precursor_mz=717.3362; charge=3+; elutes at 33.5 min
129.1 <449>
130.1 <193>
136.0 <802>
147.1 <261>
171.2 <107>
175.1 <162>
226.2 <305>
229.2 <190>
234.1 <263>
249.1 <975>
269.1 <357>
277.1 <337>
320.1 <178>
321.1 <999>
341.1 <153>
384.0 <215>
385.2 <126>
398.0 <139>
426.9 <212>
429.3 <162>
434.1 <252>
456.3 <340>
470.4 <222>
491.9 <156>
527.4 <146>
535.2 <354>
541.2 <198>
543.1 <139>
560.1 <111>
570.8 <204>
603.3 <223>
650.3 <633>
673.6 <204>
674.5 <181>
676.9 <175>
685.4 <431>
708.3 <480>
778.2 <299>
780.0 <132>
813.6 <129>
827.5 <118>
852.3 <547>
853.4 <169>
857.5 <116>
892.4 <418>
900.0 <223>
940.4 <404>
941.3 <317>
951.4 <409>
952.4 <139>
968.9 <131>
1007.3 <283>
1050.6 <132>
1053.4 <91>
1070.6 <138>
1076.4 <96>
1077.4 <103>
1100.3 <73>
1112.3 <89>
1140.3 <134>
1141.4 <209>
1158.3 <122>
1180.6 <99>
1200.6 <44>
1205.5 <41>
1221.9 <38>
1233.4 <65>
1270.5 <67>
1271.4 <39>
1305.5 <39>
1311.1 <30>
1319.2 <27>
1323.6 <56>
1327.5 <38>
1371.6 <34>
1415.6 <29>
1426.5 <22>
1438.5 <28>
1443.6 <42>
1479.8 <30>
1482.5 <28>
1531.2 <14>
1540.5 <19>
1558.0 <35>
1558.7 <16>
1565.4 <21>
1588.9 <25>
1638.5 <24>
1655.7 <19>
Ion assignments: 249.1 -> b4^2, 650.3 -> b12^2, 852.3 -> y8, 708.3 -> y6, 951.4 -> y9, 269.1 -> b2, 456.3 -> y4, 384.0 -> b3, 426.9 -> y8^2, 853.4 -> y8 M+1, 175.1 -> y1, 527.4 -> b15^3, 952.4 -> y9 M+1, 1050.6 -> y10, 827.5 -> y16^2 or b7, 1100.3 -> b10, 1323.6 -> y13, 1305.5 -> y13-H2O, 1438.5 -> y14
Putative IDs: {"MHDLNTDGDTVVGSHDAPIR": "very high, 99%"}
Mods: none
Molecular formula: C88H140N28O33S
Theoretical neutral mass: 2148.9858 Da
Share of listed intensity explained: 31%
Species: Xenopus laevis
Precursor neutral mass: 2148.987 Da

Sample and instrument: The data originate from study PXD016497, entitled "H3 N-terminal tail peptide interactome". This sample is of Xenopus laevis origin. Recorded for this sample: material: egg extract; extract: biotinylated H3.3 N-terminal tail peptide pull-down, streptavidin beads. The protease here was trypsin. Mass spectrometer Orbitrap Fusion, fragmentation HCD. Fragment masses are of low resolution, good to about 0.5 m/z.